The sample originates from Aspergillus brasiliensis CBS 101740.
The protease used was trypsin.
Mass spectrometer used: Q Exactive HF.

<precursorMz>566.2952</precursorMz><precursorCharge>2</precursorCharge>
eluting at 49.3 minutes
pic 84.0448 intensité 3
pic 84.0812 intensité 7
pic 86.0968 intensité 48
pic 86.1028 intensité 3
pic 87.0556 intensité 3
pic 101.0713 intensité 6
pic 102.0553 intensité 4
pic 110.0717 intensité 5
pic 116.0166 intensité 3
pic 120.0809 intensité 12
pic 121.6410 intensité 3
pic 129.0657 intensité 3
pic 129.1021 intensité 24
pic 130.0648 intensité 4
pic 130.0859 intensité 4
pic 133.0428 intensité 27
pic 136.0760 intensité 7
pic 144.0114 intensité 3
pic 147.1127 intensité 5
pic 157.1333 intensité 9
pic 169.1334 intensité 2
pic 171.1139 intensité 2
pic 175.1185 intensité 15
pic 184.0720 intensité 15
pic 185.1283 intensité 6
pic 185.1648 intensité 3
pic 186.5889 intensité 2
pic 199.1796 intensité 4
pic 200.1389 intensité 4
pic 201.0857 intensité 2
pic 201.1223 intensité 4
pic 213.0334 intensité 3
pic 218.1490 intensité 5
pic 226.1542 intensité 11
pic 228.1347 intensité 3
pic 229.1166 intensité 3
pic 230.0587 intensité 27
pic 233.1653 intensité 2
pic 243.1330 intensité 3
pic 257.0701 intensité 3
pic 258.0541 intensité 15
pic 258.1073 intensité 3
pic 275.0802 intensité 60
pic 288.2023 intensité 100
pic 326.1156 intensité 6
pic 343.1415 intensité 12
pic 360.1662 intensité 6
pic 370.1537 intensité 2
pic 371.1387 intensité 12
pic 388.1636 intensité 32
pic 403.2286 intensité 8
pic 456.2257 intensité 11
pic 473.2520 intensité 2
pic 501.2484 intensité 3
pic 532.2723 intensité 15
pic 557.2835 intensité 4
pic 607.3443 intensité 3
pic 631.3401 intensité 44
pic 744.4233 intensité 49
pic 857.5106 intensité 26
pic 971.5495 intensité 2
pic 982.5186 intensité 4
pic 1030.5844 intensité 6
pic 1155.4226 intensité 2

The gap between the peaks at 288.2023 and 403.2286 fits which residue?
The separation is 115.0263, consistent with aspartate (D) at residue mass 115.0269.

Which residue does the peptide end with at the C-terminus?
Arginine (R).

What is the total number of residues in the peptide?
9 residues long.

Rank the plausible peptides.
C(cam)NLLVEDIR (prob. 99%)

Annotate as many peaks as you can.
84.0448 = imm E-H2O, 86.0968 = imm L/I, 87.0556 = imm N, 102.0553 = imm E, 133.0428 = a1, 175.1185 = y1, 200.1389 = int. NL-CO, 201.1223 = int. VE-CO, 228.1347 = int. NL, 229.1166 = int. VE, 257.0701 = b2-H2O, 258.0541 = b2-NH3, 275.0802 = b2, 288.2023 = y2, 360.1662 = a3, 370.1537 = b3-H2O, 371.1387 = b3-NH3, 388.1636 = b3, 403.2286 = y3, 473.2520 = a4, 501.2484 = b4, 532.2723 = y4, 557.2835 = p-H2O²⁺, 631.3401 = y5, 744.4233 = y6, 857.5106 = y7, 971.5495 = y8

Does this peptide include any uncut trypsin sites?
There are none.

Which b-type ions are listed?
b2, b3 and b4.

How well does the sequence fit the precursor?
Since the calculated m/z is 566.2950, the error works out to +0.4 ppm.